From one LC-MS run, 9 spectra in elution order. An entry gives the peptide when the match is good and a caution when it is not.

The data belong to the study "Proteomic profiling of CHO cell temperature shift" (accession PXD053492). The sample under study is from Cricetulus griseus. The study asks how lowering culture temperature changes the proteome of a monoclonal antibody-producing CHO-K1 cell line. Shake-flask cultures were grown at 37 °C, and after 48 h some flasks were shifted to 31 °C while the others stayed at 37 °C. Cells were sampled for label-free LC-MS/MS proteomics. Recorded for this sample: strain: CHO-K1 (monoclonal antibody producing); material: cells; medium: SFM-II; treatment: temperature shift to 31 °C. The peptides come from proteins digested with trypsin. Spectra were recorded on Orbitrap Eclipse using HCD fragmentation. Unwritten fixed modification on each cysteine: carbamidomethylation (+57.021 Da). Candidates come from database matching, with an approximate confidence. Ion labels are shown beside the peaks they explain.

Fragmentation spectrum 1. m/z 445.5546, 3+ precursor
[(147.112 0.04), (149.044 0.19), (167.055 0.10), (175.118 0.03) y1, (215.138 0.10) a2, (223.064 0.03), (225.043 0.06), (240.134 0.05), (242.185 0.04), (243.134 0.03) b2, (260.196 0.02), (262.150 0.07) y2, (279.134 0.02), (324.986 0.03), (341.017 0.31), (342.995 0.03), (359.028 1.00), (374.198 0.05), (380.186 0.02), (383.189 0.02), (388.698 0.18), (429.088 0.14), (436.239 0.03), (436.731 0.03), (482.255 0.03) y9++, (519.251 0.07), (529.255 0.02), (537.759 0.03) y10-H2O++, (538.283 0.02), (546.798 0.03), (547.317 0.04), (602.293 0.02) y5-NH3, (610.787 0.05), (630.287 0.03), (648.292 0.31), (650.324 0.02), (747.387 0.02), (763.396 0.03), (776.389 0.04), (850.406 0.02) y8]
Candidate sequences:
  LEELSSGNKDSR 0.90
Mass error: -4.0 ppm
Backbone bonds with an ion: 5 of 11
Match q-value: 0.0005
Residues whose order the peaks leave open: L1-E2, S5-D10

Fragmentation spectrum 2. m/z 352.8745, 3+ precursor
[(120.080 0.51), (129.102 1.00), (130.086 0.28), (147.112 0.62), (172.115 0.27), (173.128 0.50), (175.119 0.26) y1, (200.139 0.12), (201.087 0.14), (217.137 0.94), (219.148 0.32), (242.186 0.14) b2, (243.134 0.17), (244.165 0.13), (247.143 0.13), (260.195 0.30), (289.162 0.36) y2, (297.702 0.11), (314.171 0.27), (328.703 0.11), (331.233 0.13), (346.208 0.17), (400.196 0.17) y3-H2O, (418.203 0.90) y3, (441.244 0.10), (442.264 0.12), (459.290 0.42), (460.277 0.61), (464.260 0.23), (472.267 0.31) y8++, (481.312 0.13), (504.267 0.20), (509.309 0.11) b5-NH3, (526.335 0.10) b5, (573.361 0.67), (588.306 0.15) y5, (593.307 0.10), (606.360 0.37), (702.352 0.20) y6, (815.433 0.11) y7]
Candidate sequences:
  IKINGLENR 0.99
Mass error: -6.7 ppm
Backbone bonds with an ion: 8 of 8
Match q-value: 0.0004
Residues whose order the peaks leave open: none

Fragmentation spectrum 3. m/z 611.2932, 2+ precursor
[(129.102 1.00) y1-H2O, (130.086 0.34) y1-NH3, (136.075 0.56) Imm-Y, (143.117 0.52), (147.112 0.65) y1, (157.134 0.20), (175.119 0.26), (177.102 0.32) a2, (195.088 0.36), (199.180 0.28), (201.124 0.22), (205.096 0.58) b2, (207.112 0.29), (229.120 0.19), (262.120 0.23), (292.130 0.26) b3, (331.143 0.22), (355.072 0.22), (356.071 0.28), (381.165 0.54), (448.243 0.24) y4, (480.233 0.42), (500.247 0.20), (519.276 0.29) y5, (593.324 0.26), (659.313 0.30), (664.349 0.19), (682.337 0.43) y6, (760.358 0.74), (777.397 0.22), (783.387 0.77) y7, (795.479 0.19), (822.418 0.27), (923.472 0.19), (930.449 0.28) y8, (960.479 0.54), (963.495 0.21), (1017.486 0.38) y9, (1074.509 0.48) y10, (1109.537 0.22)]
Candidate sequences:
  FGSFTYATAEK 0.99
Mass error: +0.4 ppm
Backbone bonds with an ion: 8 of 10
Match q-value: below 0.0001
Residues whose order the peaks leave open: T8-E10

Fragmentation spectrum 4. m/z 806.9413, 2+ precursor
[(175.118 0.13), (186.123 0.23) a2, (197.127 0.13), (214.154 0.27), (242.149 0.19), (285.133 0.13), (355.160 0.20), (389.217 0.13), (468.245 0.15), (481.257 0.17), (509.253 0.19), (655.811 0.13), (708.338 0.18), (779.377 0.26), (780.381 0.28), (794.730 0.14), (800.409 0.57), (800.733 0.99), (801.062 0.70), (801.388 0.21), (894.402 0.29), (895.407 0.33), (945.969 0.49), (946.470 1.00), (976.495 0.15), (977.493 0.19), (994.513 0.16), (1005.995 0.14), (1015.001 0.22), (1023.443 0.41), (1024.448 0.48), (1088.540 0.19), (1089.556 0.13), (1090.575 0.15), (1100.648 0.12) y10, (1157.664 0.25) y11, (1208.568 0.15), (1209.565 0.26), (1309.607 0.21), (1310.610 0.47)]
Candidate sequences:
  VNNQGPQFVNGVIVK 0.60
Probable second peptide in the scan: QLFHPEQLITGKEDAANNYAR, charge 3, m/z 805.74; its peaks: y1 at 175.12 | b2 at 242.15 | b3 at 389.22 | y6 at 708.34 | y7 at 779.38 | y8 at 894.40 | y9 at 1023.44 | y11 at 1208.57 | y12 at 1309.61

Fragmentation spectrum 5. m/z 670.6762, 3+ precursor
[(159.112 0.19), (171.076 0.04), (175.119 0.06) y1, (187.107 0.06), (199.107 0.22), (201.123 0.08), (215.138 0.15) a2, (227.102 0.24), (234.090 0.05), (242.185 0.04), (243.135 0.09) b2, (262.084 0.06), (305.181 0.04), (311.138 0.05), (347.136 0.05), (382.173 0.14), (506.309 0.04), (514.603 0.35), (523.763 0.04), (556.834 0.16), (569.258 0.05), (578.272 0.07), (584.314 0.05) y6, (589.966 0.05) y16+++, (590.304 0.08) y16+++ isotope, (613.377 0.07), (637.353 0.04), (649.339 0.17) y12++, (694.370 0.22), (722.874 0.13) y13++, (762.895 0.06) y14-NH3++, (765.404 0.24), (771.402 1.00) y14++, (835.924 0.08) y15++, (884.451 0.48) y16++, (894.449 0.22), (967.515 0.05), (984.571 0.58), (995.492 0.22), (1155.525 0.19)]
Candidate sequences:
  IEPEPFGNCLLRPGSPAR 0.90
Mass error: -4.2 ppm
Backbone bonds with an ion: 7 of 17
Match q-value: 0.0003
Residues whose order the peaks leave open: I1-E2, G7-R12, P13-A17

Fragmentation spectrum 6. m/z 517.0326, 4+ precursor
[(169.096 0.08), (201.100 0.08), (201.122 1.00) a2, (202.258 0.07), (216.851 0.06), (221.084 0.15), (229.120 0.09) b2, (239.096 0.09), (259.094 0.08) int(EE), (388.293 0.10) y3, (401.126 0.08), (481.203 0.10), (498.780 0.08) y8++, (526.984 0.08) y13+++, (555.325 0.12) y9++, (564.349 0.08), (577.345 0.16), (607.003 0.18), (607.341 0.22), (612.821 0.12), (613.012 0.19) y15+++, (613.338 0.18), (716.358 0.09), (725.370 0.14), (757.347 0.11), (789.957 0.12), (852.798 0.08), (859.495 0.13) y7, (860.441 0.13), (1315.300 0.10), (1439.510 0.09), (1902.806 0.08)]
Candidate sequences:
  DIEEIIKDIHNLEDIKK 0.90
Mass error: -4.3 ppm
Backbone bonds with an ion: 6 of 16
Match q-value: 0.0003
Residues whose order the peaks leave open: D1-I2, I5-D8, N11-D14, I15-K17

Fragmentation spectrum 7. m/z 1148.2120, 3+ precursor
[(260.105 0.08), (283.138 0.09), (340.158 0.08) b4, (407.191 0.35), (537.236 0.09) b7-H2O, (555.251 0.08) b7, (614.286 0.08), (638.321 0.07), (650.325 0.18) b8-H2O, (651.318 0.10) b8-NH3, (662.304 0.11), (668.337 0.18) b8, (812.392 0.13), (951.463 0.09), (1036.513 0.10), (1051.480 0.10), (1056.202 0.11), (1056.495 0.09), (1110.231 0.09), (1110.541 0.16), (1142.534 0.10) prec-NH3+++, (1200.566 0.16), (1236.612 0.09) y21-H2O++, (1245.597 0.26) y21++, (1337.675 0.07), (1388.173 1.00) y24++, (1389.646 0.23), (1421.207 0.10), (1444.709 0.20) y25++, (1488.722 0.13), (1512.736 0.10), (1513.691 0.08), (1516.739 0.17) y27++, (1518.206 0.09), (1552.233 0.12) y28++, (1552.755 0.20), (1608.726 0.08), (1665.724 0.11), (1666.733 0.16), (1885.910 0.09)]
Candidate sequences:
  NPGAAGSLPSTPPSAEEEEDELYRQSLEIISR 0.60

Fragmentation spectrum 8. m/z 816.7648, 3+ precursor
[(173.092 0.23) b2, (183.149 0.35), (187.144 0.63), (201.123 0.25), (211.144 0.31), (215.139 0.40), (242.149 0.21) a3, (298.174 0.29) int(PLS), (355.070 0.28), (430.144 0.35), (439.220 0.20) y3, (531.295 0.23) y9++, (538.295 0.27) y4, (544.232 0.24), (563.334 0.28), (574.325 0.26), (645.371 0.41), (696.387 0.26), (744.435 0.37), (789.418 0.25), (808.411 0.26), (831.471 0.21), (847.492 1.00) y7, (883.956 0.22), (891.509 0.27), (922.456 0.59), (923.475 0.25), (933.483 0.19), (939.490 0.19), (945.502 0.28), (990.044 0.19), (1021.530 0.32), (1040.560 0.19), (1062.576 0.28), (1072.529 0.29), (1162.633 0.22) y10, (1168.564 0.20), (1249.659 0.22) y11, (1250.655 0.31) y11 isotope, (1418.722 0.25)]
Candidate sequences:
  ATPLSPTVTLSMSTDVPLVVEYK 0.90
Mass error: -5.9 ppm
Backbone bonds with an ion: 7 of 22
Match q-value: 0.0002
Residues whose order the peaks leave open: A1-T2, P3-M12, D15-V16, P17-V19, E21-K23

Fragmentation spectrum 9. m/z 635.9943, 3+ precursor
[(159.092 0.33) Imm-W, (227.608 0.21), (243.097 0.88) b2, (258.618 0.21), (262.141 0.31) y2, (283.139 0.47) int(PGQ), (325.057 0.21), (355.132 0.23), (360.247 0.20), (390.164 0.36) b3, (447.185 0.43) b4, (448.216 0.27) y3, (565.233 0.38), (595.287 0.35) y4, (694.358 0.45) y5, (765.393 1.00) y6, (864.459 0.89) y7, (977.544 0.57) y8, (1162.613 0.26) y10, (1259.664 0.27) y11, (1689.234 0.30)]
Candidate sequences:
  [+42.0106]-AEFGISPGQLVAVFWDK 0.99
Mass error: -3.2 ppm
Backbone bonds with an ion: 12 of 16
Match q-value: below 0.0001
Residues whose order the peaks leave open: A1-E2, I5-S6, G8-Q9, D16-K17